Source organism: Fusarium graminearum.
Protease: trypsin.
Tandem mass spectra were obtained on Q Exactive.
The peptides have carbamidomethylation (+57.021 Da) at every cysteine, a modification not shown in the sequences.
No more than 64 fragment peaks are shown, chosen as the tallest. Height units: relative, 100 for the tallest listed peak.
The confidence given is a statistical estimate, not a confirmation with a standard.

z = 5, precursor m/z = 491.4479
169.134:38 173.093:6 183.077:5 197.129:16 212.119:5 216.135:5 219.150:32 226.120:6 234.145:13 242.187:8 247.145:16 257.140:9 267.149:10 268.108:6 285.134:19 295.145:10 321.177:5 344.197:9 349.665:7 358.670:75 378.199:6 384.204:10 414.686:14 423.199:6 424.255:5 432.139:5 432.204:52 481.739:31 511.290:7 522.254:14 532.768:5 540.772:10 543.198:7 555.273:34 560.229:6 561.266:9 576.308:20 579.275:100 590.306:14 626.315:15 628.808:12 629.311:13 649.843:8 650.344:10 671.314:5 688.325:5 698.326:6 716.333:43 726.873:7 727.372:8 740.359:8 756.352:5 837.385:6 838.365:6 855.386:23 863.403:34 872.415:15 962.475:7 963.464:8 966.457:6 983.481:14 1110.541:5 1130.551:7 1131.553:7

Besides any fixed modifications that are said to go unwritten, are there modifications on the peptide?
Negative.

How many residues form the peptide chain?
Length: 23 residues.

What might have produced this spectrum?
EALKSDNDKPVFFVFHGGSGSSK
Conf.: near certain

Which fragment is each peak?
234.145 is y2 | 321.177 is y3 | 378.199 is y4 | 522.254 is y6 | 579.275 is y7 | 716.333 is y8 | 358.670 is y8(2+) | 863.403 is y9 | 432.204 is y9(2+) | 962.475 is y10 | 481.739 is y10(2+) | 555.273 is y11(2+) | 628.808 is y12(2+) | 726.873 is y14(2+) | 1110.541 is b21(2+) | 216.135 is y2-H2O | 561.266 is y7-H2O | 698.326 is y8-H2O | 349.665 is y8-H2O(2+) | 423.199 is y9-H2O(2+) | 183.077 is b2-H2O | 424.255 is b4-H2O | 511.290 is b5-H2O | 626.315 is b6-H2O | 740.359 is b7-H2O | 855.386 is b8-H2O | 983.481 is b9-H2O | 540.772 is b10-H2O(2+) | 590.306 is b11-H2O(2+) | 173.093 is a2 | 169.134 is PV-CO internal | 197.129 is PV internal | 219.150 is VF-CO internal | 242.187 is LK internal | 247.145 is VF internal | 257.140 is FH-CO internal | 267.149 is FF-CO internal | 285.134 is FH internal | 295.145 is FF internal | 344.197 is PVF internal | 384.204 is VFH internal | 432.139 is SDND internal | 629.311 is y12(2+) 13C | 727.372 is y14(2+) 13C

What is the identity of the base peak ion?
m/z: 579.275 | Ion: y7 | Description: the last 7 residues (GGSGSSK), charge 1+